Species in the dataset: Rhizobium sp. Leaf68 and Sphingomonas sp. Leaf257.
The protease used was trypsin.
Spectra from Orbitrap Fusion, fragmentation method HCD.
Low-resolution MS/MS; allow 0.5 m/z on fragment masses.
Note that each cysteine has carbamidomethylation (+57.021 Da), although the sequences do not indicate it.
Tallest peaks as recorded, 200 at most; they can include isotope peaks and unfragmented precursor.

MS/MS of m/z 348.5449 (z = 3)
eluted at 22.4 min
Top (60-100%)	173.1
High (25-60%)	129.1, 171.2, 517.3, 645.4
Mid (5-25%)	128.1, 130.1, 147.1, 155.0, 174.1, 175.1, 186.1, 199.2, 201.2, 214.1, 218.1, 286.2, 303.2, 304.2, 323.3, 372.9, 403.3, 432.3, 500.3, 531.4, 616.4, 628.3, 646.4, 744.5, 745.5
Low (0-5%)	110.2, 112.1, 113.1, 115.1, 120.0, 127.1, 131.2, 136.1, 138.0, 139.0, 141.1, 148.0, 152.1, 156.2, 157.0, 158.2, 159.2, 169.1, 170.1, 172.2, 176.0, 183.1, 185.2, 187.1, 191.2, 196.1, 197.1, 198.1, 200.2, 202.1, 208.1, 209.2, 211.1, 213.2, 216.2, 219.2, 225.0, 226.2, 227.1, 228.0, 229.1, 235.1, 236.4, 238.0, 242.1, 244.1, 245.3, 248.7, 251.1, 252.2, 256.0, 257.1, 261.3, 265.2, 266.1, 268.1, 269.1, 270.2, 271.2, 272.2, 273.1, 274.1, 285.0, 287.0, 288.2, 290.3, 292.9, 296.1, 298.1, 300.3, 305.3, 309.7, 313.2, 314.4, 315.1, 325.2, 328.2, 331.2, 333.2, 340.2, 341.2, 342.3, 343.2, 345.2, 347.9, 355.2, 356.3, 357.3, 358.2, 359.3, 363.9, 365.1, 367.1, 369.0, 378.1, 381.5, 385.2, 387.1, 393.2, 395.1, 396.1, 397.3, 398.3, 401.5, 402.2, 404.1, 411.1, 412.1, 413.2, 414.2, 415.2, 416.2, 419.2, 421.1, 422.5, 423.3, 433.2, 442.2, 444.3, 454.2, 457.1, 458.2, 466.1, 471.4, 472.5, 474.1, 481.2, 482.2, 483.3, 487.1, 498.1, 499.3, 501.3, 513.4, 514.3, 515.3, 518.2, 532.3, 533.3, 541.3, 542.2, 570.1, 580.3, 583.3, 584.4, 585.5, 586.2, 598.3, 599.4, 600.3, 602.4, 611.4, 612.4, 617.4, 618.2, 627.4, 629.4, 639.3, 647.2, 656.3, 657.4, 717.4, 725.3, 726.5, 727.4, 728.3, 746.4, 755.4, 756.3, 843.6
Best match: TVVVNVERK
Chance of being right: 99%
PTMs: none | Molecular formula: C45H82N14O14 | Error: -0.6 ppm | Matched intensity: 40% | Bond coverage: 7 of 8 | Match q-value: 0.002
Matched peaks: 173.1 a2; 645.4 y5; 129.1 y1-H2O; 646.4 y5 M+1; 628.3 y5-NH3; 432.3 y3; 531.4 y4; 744.5 y6; 201.2 b2; 323.3 y5++; 303.2 y2; 745.5 y6 M+1; 147.1 y1; 629.4 y5-NH3 M+1; 532.3 y4 M+1; 433.2 y3 M+1; 612.4 b6